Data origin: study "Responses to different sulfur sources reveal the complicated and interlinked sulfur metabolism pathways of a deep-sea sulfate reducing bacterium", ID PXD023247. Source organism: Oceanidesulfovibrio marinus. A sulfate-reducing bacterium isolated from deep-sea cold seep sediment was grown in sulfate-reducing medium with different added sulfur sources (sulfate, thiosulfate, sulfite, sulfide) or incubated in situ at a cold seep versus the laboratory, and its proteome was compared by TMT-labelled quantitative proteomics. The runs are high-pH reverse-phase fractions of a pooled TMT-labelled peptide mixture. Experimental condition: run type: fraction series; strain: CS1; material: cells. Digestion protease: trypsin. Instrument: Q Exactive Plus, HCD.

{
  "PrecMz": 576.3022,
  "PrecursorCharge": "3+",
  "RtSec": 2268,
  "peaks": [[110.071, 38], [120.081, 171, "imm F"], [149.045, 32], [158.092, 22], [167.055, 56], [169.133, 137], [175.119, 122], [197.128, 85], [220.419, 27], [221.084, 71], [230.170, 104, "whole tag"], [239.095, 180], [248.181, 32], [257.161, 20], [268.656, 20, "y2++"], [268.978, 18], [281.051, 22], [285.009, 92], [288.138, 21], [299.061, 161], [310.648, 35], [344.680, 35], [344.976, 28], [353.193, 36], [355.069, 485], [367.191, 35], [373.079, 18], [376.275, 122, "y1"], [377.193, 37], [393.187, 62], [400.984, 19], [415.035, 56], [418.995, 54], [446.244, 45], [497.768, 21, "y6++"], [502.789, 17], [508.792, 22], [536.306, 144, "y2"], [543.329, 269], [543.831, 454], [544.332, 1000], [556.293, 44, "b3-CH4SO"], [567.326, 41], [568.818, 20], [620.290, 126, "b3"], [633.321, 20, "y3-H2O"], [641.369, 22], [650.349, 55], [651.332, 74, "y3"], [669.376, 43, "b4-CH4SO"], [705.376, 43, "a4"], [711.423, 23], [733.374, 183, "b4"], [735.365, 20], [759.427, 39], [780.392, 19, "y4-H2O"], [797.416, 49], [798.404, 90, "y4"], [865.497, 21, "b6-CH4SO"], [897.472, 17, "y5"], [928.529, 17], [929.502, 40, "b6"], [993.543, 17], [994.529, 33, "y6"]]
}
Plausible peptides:
#1 (+229.16)-M(+15.99)ENIPVFN(+0.98)C(+57.02)K(+229.16) (probable, 95%)
Modifications: a TMT 6/10/11-plex tag on the N-terminus, oxidation on M1, deamidation on N8, carbamidomethylation on C9 and a TMT 6/10/11-plex tag on K10; Chemical formula: C70[13C]8H125N15[15N]2O22S2; Mass error: +0.7 ppm; Bonds covered: 7 of 9; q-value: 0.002; Source protein: Glutamine synthetase (DQK91_03950, A0A6P1ZJN8); Protein's organism: Oceanidesulfovibrio marinus; Order taken from the database: M1-N3